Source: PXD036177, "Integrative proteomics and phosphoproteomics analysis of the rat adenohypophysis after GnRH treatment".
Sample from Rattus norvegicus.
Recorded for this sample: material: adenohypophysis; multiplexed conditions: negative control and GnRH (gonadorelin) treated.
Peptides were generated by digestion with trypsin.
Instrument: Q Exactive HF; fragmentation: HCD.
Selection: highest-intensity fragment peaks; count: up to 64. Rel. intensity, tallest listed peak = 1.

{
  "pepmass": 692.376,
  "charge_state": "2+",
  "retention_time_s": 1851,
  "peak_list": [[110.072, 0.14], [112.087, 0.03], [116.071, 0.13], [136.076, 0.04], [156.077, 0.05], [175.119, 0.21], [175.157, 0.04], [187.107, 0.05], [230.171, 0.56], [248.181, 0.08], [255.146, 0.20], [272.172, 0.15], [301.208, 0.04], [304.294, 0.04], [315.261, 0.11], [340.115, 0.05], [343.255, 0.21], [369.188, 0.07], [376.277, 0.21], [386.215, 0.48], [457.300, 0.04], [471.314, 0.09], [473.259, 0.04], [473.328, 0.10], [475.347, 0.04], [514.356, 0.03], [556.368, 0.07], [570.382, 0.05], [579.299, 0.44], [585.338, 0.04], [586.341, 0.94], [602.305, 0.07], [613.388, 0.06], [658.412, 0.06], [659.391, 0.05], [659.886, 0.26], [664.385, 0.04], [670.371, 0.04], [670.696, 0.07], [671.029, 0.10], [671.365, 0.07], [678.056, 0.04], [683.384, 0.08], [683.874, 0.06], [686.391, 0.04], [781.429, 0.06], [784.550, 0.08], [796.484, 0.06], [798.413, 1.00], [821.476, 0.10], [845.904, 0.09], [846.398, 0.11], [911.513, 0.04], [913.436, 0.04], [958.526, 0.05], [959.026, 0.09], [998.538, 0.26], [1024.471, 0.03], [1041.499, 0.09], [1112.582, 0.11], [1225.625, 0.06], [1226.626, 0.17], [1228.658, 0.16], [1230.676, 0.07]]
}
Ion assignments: 112.087 -> Imm-R-NH3 | 175.119 -> y1 | 230.171 -> cleaved tag | 255.146 -> y2-NH3 | 272.172 -> y2 | 315.261 -> a1 | 343.255 -> b1 | 369.188 -> y3-NH3 | 386.215 -> y3 | 471.314 -> b2 | 586.341 -> b3 | 796.484 -> b5 | 798.413 -> y7 | 913.436 -> y8 | 998.538 -> b7 | 1024.471 -> y9-NH3 | 1041.499 -> y9 | 1112.582 -> b8
Leading candidate: (tmt)-IQDPLSDNPR
Confidence: confident
Modifications: a TMT 6/10/11-plex tag on the N-terminus; Theoretical neutral mass: 1382.7357 Da; Bonds covered: 7 of 9; Species: Rattus norvegicus; Observed mass: 1382.737 Da